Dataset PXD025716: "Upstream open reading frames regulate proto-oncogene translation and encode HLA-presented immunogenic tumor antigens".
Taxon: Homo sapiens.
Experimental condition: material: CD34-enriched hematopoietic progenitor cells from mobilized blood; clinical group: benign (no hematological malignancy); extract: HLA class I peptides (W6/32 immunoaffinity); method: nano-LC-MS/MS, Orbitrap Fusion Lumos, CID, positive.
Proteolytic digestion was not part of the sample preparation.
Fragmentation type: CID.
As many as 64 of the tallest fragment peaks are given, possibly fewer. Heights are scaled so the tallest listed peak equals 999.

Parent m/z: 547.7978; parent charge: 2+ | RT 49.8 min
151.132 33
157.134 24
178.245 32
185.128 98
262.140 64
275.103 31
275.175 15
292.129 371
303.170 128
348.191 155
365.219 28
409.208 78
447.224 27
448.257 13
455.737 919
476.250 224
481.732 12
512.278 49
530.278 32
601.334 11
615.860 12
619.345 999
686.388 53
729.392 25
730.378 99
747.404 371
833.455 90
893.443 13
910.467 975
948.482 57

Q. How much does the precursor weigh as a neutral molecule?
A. Neutral mass: 1093.581 Da; formula: (m/z − 1.00728) × 2.

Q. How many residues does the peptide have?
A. 9 residues in total.

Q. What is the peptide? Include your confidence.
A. ALYQPLFDK - confident, 99%

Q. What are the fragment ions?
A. 157.134 a2+ | 185.128 b2+ | 262.140 y2+ | 292.129 internal YQ | 348.191 b3+ | 409.208 y3+ | 447.224 y7-NH3++ | 448.257 a4+ | 455.737 y7++ | 476.250 b4+ | 512.278 y8++ | 601.334 y5-H2O+ | 619.345 y5+ | 686.388 b6+ | 729.392 y6-H2O+ | 730.378 y6-NH3+ | 747.404 y6+ | 833.455 b7+ | 893.443 y7-NH3+ | 910.467 y7+ | 948.482 b8+

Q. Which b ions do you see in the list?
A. b2, b3, b4, b6, b7 and b8.

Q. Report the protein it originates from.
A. Nucleosome assembly protein 1-like 4 (NAP1L4, Q99733), residues 97 to 105.